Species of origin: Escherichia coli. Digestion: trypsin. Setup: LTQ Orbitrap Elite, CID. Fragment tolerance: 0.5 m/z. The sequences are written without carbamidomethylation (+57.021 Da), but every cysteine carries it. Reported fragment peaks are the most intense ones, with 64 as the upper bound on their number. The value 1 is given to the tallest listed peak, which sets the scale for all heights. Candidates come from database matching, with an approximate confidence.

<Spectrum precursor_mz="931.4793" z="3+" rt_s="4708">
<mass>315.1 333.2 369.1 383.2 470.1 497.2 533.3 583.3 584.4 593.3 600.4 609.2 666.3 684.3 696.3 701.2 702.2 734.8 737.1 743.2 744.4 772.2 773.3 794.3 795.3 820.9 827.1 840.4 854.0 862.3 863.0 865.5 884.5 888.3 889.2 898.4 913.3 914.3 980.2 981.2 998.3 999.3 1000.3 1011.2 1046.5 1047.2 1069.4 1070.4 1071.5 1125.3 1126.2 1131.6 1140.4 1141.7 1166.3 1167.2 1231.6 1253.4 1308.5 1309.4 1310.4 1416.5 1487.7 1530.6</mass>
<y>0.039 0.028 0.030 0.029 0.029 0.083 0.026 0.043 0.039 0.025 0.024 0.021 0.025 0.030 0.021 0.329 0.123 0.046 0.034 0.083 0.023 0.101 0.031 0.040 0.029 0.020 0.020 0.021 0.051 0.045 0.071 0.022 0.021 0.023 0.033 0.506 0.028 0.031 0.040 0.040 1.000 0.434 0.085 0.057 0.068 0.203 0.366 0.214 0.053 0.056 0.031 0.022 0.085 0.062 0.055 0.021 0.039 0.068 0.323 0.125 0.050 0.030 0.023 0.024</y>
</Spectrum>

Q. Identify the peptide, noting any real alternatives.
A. IRLSIKEATEQSQPAAAPEAPAAEQGE (almost certain, 99%)

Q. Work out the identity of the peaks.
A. 315.1 is y3-H2O, 383.2 is b3, 470.1 is b4, 583.3 is b5, 684.3 is y7-NH3, 701.2 is y7, 702.2 is y7+i, 743.2 is b13^2, 772.2 is y8, 773.3 is y8+i, 827.1 is b15^2, 840.4 is b7, 862.3 is b16^2, 898.4 is b17^2, 980.2 is y10-H2O, 998.3 is y10, 999.3 is y10+i, 1011.2 is b19^2, 1046.5 is b20^2, 1069.4 is y11, 1070.4 is y11+i, 1140.4 is y12, 1308.5 is y14, 1309.4 is y14+i

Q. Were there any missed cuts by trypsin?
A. The number of missed sites is 2: after R2 and K6.